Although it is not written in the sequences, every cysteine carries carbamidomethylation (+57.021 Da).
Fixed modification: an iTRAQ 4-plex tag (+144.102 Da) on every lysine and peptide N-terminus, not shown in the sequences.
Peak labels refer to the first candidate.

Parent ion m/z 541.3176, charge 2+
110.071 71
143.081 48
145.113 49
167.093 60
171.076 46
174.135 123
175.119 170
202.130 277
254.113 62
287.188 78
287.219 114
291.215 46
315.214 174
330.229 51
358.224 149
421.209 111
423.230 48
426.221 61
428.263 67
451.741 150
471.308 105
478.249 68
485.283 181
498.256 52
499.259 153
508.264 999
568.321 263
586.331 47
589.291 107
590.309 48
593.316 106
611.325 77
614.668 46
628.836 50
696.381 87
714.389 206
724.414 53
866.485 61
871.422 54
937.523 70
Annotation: imm H = 110.07; y1+ = 175.12; b2+ = 287.19; a3+ = 330.23; b3+ = 358.22; b4+ = 471.31; y5-H2O+ = 593.32; y5+ = 611.33; y6+ = 724.41; y8+ = 866.49
Best hit: AAALAHLDR
Confidence: secure, 99%
Other candidates: none close
Chemical formula: C44[13C]3H80N15[15N]O13 | Calculated mass: 1080.6162 Da | Residues whose order the peaks leave open: A5-D8

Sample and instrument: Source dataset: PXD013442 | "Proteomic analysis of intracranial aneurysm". This one is from Homo sapiens. The sample: material: brain vessel tissue; groups in itraq mix: control and three intracranial aneurysm subgroups (pooled). The sample was digested using trypsin. Acquisition details: instrument LTQ Orbitrap, fragmentation HCD.